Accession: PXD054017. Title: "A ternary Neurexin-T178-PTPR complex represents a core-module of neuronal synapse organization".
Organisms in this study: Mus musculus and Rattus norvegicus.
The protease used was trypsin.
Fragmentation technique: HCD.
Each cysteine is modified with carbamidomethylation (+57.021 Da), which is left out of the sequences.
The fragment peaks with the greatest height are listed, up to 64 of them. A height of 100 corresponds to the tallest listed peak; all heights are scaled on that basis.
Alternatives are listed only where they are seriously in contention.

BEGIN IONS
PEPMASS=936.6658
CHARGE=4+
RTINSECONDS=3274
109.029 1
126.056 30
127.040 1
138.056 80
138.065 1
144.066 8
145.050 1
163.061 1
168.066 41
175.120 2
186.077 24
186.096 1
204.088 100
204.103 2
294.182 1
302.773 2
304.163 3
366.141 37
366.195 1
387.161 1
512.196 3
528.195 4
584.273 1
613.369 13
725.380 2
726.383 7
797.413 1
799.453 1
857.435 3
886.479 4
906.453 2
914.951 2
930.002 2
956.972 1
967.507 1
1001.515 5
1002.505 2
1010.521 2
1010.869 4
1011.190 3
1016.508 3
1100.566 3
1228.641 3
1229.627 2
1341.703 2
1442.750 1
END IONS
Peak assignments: {"y1 +R": 175.120, "y2 +E": 304.163, "y5 +PVI": 613.369, "y6 +W": 799.453, "y7 +S": 886.479, "y8 +D": 1001.515, "y9 +V": 1100.566, "y10 +Q": 1228.641, "y11 +L": 1341.703, "y12 +T": 1442.750, "b5": 387.161, "b7-NH3": 584.273, "ox HexNAc fragment": 138.056, "ox HexNAc fragment": 144.066, "ox HexNAc-2H2O": 168.066, "ox HexNAc-H2O": 186.077, "ox HexNAc": 204.088, "ox HexHexNAc": 366.141, "ox HexHexNAcFuc": 512.196, "ox Hex2HexNAc": 528.195, "Y0++": 914.951, "Y1++": 1016.508}
Top hit: SGGNATLQVDSWPVIER plus an N-glycan near 1915 Da; its composition is open [good]
Observed mass: 3742.634 Da